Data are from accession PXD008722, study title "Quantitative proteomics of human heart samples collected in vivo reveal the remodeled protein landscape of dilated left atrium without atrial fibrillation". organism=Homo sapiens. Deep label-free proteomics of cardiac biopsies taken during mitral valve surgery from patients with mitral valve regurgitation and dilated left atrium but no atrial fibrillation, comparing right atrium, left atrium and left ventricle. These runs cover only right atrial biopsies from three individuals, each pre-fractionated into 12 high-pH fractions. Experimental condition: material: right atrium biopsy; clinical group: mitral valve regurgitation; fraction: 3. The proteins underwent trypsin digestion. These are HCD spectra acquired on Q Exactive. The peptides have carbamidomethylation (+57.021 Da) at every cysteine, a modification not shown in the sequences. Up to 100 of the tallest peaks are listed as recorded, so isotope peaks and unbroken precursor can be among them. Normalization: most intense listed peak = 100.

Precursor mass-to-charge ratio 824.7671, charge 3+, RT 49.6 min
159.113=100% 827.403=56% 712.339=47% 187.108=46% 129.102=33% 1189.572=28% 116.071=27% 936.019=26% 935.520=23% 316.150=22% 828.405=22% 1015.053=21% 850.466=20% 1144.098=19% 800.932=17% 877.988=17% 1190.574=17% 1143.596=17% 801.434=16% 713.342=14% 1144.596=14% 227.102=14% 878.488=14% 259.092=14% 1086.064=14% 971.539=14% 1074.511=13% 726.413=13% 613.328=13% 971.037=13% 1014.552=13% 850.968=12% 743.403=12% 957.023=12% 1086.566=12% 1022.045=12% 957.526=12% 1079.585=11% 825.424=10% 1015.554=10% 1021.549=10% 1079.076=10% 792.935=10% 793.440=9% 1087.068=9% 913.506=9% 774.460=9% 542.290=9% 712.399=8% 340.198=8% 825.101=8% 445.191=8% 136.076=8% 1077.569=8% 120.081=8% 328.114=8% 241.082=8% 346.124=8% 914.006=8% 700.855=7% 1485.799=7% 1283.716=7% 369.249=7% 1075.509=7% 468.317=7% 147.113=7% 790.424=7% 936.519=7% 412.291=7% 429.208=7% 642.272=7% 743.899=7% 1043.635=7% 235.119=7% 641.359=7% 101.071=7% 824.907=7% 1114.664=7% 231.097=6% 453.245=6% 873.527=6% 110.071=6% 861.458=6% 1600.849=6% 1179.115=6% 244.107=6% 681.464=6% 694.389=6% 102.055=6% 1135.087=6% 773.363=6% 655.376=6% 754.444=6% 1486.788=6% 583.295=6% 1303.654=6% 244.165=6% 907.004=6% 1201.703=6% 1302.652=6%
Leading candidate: SVEESAGLVGLKLPHQPGGKGWEP
Estimated confidence: very high
Not ruled out: none found
Modifications: none; Formula: C111H174N30O34; Error: -0.6 ppm; Share of listed intensity explained: 68%; Bonds covered: 13 of 23; Protein: Protein FMC1 homolog (FMC1, Q96HJ9); Residues: 90-113; Protein's organism: Homo sapiens; Neutral mass: 2471.279 Da; Order taken from the database: S1-V2, G10-K12, P14-Q16, P17-G21, W22-E23
Ions assigned:
* 159.11 = a2
* 827.40 = y8
* 712.34 = y7-H2O
* 187.11 = b2
* 1189.57 = y11
* 116.07 = y1
* 936.02 = y18^2 13C
* 935.52 = y18^2
* 316.15 = b3
* 828.41 = y8 13C
* 1015.05 = y20^2 13C
* 850.47 = y16^2
* 1144.10 = y22^2 13C
* 800.93 = y15^2
* 1190.57 = y11 13C
* 1143.60 = y22^2
* 801.43 = y15^2 13C
* 713.34 = y7-H2O 13C
* 1144.60 = y22^2 13C2
* 227.10 = y2-H2O
* 259.09 = internal EE
* 971.54 = y19^2 13C
* 1074.51 = y10-H2O
* 971.04 = y19^2
* 1014.55 = y20^2
* 850.97 = y16^2 13C
* 1022.05 = b21^2 13C
* 1079.59 = y21^2 13C
* 1015.55 = y20^2 13C2
* 1021.55 = b21^2
* 1079.08 = y21^2
* 340.20 = internal PGGK
* 445.19 = b4
* 328.11 = internal EES-H2O
* 241.08 = internal EE-H2O
* 346.12 = internal EES
* 1283.72 = b13
* 1075.51 = y10-H2O 13C
* 936.52 = y18^2 13C2
* 412.29 = internal GLKL
* 642.27 = b7-H2O
* 235.12 = internal PH
* 101.07 = Imm-Q
* 231.10 = internal EE-CO
* 110.07 = Imm-H
* 1600.85 = y15
* 1179.12 = b23^2
* 244.11 = internal GW
* 102.06 = Imm-E
* 1135.09 = y22-NH3^2
* 773.36 = b8
* 583.30 = internal PGGKGW
* 1303.65 = y12 13C
* 907.00 = y17^2
* 1302.65 = y12